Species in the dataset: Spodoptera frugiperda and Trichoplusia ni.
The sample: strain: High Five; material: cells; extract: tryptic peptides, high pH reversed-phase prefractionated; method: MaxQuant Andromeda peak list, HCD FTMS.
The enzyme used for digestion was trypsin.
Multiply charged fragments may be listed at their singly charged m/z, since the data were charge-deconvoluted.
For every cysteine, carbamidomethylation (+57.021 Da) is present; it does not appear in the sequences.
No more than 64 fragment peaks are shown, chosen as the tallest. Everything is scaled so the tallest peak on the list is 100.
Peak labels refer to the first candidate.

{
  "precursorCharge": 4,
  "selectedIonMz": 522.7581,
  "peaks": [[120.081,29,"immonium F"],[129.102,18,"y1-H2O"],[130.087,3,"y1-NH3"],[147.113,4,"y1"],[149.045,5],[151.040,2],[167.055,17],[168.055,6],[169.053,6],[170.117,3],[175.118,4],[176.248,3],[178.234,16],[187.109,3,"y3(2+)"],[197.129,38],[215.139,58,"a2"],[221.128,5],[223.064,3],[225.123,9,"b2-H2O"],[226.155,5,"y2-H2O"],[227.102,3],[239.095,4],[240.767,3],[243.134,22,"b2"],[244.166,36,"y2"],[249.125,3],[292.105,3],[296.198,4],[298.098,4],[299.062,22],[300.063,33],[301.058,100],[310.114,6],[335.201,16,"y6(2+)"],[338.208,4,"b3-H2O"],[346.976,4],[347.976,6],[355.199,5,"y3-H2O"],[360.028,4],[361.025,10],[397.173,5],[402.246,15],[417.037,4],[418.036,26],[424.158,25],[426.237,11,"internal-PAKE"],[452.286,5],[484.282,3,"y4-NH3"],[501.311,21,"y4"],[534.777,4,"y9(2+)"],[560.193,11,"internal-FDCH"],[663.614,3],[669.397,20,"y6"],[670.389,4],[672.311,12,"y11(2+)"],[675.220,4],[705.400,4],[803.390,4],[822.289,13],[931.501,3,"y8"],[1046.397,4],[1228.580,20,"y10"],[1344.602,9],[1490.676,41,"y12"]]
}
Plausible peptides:
1. ELIEIFDCHFDPAKEPK - 99%
Elemental formula: C95H142N22O29S; Error: -0.0 ppm; Matched intensity: 45%; Bond coverage: 11 of 16; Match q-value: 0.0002; Neutral mass: 2087.003 Da; Residues the ladder does not order: E1-L2, I3-I5, F10-D11, P12-A13